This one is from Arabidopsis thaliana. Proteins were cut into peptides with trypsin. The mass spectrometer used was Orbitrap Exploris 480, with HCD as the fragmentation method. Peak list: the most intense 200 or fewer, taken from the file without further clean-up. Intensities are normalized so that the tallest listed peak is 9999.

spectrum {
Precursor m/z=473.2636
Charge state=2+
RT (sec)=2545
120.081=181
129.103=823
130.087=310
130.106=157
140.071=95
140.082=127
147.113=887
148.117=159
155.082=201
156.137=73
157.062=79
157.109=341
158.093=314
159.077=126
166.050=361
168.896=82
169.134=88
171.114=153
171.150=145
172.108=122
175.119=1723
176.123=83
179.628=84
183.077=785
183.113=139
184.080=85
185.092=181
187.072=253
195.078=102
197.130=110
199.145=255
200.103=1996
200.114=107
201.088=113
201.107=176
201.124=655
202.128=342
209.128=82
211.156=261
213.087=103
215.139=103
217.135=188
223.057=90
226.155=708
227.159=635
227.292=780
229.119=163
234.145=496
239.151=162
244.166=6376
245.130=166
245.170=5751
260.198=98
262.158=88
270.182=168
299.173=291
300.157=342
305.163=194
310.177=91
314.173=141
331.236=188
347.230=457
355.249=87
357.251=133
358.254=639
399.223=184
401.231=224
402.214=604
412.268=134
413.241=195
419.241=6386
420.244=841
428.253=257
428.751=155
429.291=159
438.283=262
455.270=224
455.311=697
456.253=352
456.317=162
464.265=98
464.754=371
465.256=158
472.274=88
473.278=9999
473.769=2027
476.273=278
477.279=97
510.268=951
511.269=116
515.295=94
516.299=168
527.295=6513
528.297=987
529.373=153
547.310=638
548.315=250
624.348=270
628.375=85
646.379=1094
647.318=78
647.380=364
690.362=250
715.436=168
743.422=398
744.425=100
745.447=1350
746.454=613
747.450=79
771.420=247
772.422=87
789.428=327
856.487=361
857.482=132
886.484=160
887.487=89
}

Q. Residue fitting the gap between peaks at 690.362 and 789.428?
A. The interval measures 99.066 and matches valine (V), residue mass 99.068.

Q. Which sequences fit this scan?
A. RVVGDPFR [high, 90%]

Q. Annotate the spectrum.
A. 120.081 imm(F), 157.109 y_1-H2O, 158.093 y_1-NH3, 175.119 y_1, 176.123 y_1 iso1, 239.151 b_2-NH3, 305.163 y_2-NH3, 355.249 b_3, 401.231 y_3-H2O, 402.214 y_3-NH3, 412.268 b_4, 419.241 y_3, 420.244 y_3 iso1, 464.265 prec-H2O 2+, 464.754 prec-NH3 2+, 465.256 prec-NH3 2+ iso1, 510.268 b_5-NH3, 511.269 b_5-NH3 iso1, 527.295 b_5, 528.297 b_5 iso1, 624.348 b_6, 690.362 y_6, 743.422 a_7, 744.425 a_7 iso1, 771.420 b_7, 772.422 b_7 iso1, 789.428 y_7

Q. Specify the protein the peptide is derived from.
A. Aldehyde dehydrogenase family 2 member B4, mitochondrial (ALDH2B4, Q9SU63), residues 366 to 373 (not unique: other genes encoding it, 3).

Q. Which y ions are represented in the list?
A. y1, y3, y6 and y7.

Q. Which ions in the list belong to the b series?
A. b3, b4, b5, b6 and b7.